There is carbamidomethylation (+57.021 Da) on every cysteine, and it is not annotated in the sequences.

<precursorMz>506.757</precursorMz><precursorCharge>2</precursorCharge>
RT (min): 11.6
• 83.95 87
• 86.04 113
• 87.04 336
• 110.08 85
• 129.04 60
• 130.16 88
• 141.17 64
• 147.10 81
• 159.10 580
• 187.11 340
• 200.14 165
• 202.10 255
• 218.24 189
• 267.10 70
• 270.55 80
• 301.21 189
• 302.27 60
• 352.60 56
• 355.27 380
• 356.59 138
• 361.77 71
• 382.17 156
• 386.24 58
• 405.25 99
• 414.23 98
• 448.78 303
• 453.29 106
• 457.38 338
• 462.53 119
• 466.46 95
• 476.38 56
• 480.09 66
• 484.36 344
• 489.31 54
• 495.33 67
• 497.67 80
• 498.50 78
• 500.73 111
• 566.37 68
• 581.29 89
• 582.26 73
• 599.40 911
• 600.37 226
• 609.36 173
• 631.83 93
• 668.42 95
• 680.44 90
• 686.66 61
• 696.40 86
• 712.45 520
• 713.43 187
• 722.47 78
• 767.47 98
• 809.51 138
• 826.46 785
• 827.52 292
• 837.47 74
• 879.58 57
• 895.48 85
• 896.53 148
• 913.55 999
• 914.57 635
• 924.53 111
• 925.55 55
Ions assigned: 147.10: y1; 218.24: y2; 355.27: y3; 484.36: y4; 599.40: y5; 712.45: y6; 826.46: y7; 913.55: y8; 457.38: y8++; 187.11: b2; 301.21: b3; 414.23: b4; 130.16: y1-NH3; 200.14: y2-H2O; 809.51: y7-NH3; 895.48: y8-H2O; 896.53: y8-NH3; 159.10: a2; 386.24: a4; 767.47: a7; 86.04: imm(L/I); 110.08: imm(H); 600.37: y5 isotope; 713.43: y6 isotope; 827.52: y7 isotope; 914.57: y8 isotope
Matches:
1) VSNIDEHAK - 0.99
Mods: none; Chemical formula: C42H69N13O16; Share of listed intensity explained: 68%; Bonds covered: 8 of 8; Neutral mass: 1011.499 Da

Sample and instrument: The material is from Toxoplasma gondii. Protease used: trypsin. Measurements were performed with Orbitrap Eclipse as the instrument. Fragment m/z values are accurate only to about 0.5.